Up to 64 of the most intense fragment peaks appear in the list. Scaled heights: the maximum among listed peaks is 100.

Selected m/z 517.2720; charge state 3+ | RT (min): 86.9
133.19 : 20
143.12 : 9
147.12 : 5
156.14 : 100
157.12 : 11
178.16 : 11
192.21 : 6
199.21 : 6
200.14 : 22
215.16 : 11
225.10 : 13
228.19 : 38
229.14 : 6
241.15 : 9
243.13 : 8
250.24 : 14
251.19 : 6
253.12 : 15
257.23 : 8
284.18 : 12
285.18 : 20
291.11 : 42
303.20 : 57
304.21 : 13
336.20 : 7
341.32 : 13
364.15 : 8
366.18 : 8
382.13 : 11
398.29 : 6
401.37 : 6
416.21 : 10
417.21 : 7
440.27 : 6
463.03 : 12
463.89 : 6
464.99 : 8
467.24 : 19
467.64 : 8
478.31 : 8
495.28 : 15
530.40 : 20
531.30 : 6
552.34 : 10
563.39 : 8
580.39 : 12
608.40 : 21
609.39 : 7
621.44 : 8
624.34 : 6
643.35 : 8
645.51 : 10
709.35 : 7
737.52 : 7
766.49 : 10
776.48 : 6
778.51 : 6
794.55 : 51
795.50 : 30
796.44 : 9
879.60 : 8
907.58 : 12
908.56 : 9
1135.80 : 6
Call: LEDHLEGIINIFH 0.99
Calculated monoisotopic mass: 1548.7936 Da
Precursor error: +0.3 ppm
Intensity explained: 49%
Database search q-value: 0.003
Explained peaks: 156.14: y1 | 303.20: y2 | 794.55: b7 | 795.50: b7 iso1 | 608.40: b5 | 285.18: y2-18 | 530.40: y4 | 495.28: b4 | 580.39: a5 | 907.58: b8 | 463.03: y8-18(2+) | 215.16: a2 | 416.21: y3 | 645.51: y11-18(2+) | 908.56: b8 iso1 | 643.35: y5 | 243.13: b2 | 737.52: b6 | 609.39: b5 iso1 | 776.48: b7-18 | 624.34: b11(2+) | 531.30: y4 iso1

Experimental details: Protease for the digest: trypsin. Tandem mass spectra were obtained by HCD. Fragments were measured at unit resolution, so match them within 0.5 m/z.